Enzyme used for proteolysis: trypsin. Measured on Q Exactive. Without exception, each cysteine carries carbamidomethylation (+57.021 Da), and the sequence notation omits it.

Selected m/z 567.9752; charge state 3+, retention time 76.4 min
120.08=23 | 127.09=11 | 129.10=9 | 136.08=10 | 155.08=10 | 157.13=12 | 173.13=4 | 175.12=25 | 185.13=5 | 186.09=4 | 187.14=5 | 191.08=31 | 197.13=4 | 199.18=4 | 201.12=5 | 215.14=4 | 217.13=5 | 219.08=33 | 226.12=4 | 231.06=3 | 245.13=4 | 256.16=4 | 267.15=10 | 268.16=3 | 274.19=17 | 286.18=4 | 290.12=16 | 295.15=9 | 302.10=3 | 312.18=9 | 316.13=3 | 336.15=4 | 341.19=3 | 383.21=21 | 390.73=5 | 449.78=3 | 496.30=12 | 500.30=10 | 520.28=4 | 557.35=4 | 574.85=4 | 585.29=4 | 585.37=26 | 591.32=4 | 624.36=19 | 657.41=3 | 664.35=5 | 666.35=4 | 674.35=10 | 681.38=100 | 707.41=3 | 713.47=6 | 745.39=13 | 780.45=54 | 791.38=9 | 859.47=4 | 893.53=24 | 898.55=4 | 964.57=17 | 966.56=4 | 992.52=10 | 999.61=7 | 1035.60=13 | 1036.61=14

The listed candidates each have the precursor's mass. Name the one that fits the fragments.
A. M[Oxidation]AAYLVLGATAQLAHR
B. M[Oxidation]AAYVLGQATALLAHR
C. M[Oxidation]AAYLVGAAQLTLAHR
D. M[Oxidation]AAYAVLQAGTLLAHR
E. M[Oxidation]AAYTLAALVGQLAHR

E fits best. Matched b and y ions stand at 7 for A, 6 for B, 7 for C, 8 for D and 15 for E.

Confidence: confident, 99%
Assignments: y1 = 175.12; y2 = 312.18; y3 = 383.21; y4 = 496.30; y5 = 624.36; y6 = 681.38; y6^2 = 341.19; y7 = 780.45; y7^2 = 390.73; y8 = 893.53; y9 = 964.57; y10 = 1035.60; y11^2 = 574.85; b2 = 219.08; b3 = 290.12; y6-NH3 = 664.35; b2-CH4SO = 155.08; b3-CH4SO = 226.12; b7-CH4SO = 674.35; b8-CH4SO = 745.39; b8-H2O = 791.38; a2 = 191.08; int. LA-CO = 157.13; int. LA = 185.13; int. GQ = 186.09; int. TL-CO = 187.14; int. TL-H2O = 197.13; int. TL = 215.14; int. LAA = 256.16; int. TLA = 286.18; int. AYT = 336.15; imm(Y) = 136.08; y10 M+1 = 1036.61